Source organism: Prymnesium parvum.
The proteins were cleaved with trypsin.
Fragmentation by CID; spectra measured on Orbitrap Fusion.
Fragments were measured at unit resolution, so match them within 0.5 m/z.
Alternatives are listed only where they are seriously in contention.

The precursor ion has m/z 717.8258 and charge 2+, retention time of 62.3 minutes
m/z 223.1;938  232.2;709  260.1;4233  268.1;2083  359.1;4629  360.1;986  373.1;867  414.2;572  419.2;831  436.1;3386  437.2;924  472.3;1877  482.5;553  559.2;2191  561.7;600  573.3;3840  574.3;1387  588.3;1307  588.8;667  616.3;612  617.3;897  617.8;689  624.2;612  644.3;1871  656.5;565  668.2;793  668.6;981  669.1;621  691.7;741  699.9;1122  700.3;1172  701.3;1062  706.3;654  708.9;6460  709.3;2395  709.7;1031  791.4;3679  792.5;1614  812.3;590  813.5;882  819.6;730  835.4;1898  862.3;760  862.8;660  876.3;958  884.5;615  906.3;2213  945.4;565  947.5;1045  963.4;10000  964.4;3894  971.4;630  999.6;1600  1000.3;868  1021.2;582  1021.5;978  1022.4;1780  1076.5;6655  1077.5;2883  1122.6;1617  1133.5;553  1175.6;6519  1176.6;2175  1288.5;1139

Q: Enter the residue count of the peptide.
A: 12 residues.

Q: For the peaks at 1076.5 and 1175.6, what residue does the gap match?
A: The match is valine (V): gap 99.1, residue mass 99.1.

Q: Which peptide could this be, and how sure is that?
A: VC[Carbamidomethyl]VLGDAFHC[Carbamidomethyl]EK [high]

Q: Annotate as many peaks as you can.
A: 436.1 (y3), 573.3 (y4), 791.4 (y6), 906.3 (y7), 963.4 (y8), 482.5 (y8(2+)), 1076.5 (y9), 1175.6 (y10), 588.3 (y10(2+)), 668.6 (y11(2+)), 260.1 (b2), 359.1 (b3), 472.3 (b4), 644.3 (b6), 862.3 (b8), 999.6 (b9), 1288.5 (b11), 419.2 (y3-NH3), 945.4 (y8-H2O), 232.2 (a2), 616.3 (a6), 708.9 (precursor-H2O(2+)), 360.1 (b3+i), 437.2 (y3+i), 574.3 (y4+i), 792.5 (y6+i), 964.4 (y8+i), 1077.5 (y9+i), 1176.6 (y10+i)